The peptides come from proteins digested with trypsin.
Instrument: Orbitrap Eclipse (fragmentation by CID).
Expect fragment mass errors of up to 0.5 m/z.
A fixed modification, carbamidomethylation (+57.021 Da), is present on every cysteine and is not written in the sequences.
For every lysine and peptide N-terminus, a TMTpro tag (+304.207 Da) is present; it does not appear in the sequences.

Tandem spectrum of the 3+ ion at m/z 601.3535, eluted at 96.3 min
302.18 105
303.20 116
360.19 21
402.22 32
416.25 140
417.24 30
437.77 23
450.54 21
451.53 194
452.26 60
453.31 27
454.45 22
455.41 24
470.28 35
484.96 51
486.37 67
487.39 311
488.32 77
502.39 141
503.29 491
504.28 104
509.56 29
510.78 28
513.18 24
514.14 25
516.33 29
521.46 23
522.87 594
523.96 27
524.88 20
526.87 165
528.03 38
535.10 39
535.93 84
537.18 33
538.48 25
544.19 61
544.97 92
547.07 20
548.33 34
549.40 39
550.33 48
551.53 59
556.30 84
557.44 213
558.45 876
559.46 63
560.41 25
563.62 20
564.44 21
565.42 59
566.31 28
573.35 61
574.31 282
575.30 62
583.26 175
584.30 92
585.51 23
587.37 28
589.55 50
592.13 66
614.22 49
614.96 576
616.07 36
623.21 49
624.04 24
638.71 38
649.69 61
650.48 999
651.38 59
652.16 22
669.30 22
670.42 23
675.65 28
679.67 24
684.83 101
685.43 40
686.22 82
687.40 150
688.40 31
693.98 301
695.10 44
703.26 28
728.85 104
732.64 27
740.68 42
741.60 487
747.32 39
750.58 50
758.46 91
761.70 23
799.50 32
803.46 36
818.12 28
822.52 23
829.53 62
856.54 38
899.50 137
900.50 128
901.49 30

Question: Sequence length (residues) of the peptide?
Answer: Its length is 15 residues.

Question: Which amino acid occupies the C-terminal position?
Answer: R (arginine).

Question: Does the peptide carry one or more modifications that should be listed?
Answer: No, there is none to report.

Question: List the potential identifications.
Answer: QLGAEVAAALASLQR
Estimated confidence: 99%
Runners-up: nothing close

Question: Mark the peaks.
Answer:
ion	m/z
b11^2	650.48
b9^2	558.45
b8^2	522.87
b10^2	614.96
y4	503.29
b13-H2O^2	741.60
b7^2	487.39
b12^2	693.98
y5	574.31
y6	687.40
y3	416.25
y2	303.20
y4 isotope	504.28
y7	758.46
y8	829.53
b5	803.46
y6 isotope	688.40
y3 isotope	417.24

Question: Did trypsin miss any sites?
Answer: It has none.

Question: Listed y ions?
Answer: y2, y3, y4, y5, y6, y7 and y8.

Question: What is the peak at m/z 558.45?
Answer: m/z 558.45, ion b9^2, the first 9 residues (QLGAEVAAA), charge 2+.